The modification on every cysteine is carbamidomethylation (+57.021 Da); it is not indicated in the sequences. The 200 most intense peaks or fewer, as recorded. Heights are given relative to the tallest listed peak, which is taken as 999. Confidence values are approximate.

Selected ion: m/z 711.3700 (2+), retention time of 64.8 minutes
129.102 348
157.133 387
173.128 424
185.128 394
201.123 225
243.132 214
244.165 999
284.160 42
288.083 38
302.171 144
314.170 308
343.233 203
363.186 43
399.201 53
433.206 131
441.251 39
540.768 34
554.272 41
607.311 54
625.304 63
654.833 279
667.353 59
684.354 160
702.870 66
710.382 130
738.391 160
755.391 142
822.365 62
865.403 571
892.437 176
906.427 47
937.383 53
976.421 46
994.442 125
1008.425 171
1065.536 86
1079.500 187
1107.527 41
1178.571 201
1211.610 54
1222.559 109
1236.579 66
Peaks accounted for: y2 +PK at 244.165, y3 +V at 343.233, y6 +PED at 684.354, y7 +A at 755.391, y8 +H at 892.437, y11 +FTA at 1211.610, y12^2+ +P at 654.833, b6 at 667.353, b7 +A at 738.391, b10 +PED at 1079.500, b11 +V at 1178.571, y1-H2O at 129.102, b4-H2O at 441.251, parent-NH3^2+ at 702.870, internal PFTAH at 554.272, internal PFTAHA at 625.304
Shortlist:
* LPFTAHAPEDVPK, 90%
Mods: none; Elemental formula: C66H100N16O19; Error: -6.8 ppm; Bonds covered: 7 of 12; Taxon: Caenorhabditis elegans; Measured neutral mass: 1420.725 Da; Residues whose order the peaks leave open: F3-A5, P8-D10, P12-K13

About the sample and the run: This sample is of Caenorhabditis elegans origin. Conditions of this sample: material: whole worms; extract: tryptic digest of worm lysate. Digestion protease: trypsin. The instrument was Q Exactive.